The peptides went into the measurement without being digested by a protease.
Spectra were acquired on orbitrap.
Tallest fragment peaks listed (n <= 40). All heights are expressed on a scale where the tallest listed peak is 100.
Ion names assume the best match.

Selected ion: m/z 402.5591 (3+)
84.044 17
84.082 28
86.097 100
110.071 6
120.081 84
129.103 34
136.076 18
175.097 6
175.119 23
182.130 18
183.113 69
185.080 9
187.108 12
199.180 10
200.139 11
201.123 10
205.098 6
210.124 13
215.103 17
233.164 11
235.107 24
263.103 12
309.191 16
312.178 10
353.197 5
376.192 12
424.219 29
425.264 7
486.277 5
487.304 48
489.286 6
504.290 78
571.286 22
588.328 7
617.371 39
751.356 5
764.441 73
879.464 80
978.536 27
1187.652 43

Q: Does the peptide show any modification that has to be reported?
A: No, none to report.

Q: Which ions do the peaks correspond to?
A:
Imm-L/I: 86.097
Imm-F: 120.081
y7: 879.464
y4: 504.290
y6: 764.441
internal LS-H2O: 183.113
y5: 617.371
y1-H2O: 129.103
b4-H2O: 424.219
Imm-K-NH3: 84.082
y8: 978.536
internal DF-CO: 235.107
b5-H2O: 571.286
internal VD: 215.103
Imm-Q-NH3: 84.044
y5++: 309.191
b2-H2O: 210.124
internal VD-CO: 187.108
internal DF: 263.103
a2: 200.139
internal LS: 201.123
y4-H2O: 486.277

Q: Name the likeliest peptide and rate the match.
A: QVVDFLSRNK (very strong)

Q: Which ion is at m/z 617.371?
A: Ion: y5. m/z: 617.371. Corresponds to the last 5 residues (LSRNK), charge 1+.